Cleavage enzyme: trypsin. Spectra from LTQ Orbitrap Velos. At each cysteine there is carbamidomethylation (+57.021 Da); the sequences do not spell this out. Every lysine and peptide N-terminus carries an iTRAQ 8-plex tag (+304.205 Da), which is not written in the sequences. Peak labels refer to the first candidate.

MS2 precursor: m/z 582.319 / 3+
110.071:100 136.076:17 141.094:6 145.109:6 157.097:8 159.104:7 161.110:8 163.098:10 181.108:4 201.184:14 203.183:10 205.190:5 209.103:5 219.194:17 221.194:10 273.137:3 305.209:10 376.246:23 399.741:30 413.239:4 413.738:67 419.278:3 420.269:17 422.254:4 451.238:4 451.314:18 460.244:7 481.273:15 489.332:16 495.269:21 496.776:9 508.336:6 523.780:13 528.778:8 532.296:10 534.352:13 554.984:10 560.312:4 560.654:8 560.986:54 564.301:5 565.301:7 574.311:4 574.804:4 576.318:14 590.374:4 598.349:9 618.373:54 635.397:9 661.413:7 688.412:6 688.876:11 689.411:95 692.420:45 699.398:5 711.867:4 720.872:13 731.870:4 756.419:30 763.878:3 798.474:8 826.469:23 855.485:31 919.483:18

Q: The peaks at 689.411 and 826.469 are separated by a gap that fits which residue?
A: It works out to 137.058, which fits histidine (H) (residue mass 137.059).

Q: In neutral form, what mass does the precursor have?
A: 1743.935 Da, found by subtracting 1.00728 from the m/z and multiplying the difference by 3.

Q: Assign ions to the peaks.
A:
- y1, 451.31
- y2, 598.35
- y3, 699.40
- y4, 756.42
- y5, 919.48
- y5^2+, 460.24
- y6^2+, 528.78
- b1, 376.25
- b2, 489.33
- b3, 618.37
- b4, 689.41
- b5, 826.47
- b5^2+, 413.74
- b6^2+, 495.27
- b7^2+, 523.78
- y2-CH4SO, 534.35
- y3-CH4SO, 635.40
- y4-CH4SO, 692.42
- y5-CH4SO, 855.49
- y5-H2O^2+, 451.24
- y6-CH4SO^2+, 496.78
- b8-H2O^2+, 565.30
- a3, 590.37
- a4, 661.41
- a5, 798.47
- precursor-CH4SO^3+, 560.99
- precursor-H2O^3+, 576.32
- internal AH-CO, 181.11
- internal AH, 209.10
- immonium H, 110.07
- immonium Y, 136.08
- intact tag, 305.21

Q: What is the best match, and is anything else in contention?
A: ALEAHYGTM[+15.9949]K
Match confidence: secure

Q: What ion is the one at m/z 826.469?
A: m/z 826.469 is identified as b5, representing the first 5 residues (ALEAH), charge 1+.